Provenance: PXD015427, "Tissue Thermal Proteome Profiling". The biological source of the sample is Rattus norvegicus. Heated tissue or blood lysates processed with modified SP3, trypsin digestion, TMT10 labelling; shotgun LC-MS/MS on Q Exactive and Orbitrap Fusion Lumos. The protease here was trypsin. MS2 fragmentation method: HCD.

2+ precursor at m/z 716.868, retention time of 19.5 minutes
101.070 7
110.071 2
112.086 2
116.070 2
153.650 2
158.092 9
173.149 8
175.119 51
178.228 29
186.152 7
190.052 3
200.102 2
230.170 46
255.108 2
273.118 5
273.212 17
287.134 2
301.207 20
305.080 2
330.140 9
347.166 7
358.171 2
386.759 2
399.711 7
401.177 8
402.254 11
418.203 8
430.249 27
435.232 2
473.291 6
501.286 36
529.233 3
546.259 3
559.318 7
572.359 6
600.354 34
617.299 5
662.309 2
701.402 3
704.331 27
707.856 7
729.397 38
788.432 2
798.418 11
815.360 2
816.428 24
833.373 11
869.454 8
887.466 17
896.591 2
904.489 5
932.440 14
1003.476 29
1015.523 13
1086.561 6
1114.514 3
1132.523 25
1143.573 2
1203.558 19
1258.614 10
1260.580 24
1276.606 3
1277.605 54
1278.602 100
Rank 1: (tmt)-AEAVESAQAGDR
Reliability: 99%
Explained intensity: 67%; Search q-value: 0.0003; From protein: DNA replication licensing factor MCM6 (Mcm6, A0ABK0L4H1); Residues: 277-288; Measured neutral mass: 1431.721 Da
Fragment assignments: y1 at 175.119 | y3 at 347.166 | y4 at 418.203 | y5 at 546.259 | y6 at 617.299 | y7 at 704.331 | y8 at 833.373 | y9 at 932.440 | y10 at 1003.476 | y11 at 1132.523 | b1 at 301.207 | b2 at 430.249 | b3 at 501.286 | b4 at 600.354 | b5 at 729.397 | b6 at 816.428 | b7 at 887.466 | b8 at 1015.523 | b9 at 1086.561 | b10 at 1143.573 | b11 at 1258.614 | y1-17 at 158.092 | y2-17 at 273.118 | y3-17 at 330.140 | y4-17 at 401.177 | y5-17 at 529.233 | y8-18 at 815.360 | y11-18 at 1114.514 | b6-18 at 798.418 | b7-18 at 869.454 | a1 at 273.212 | a2 at 402.254 | a3 at 473.291 | a4 at 572.359 | a5 at 701.402 | a6 at 788.432 | precursor-18^2 at 707.856 | int AQ at 200.102 | int SAQ at 287.134 | int SAQA at 358.171 | imm(Q) at 101.070 | imm(R-17) at 112.086 | intact tag at 230.170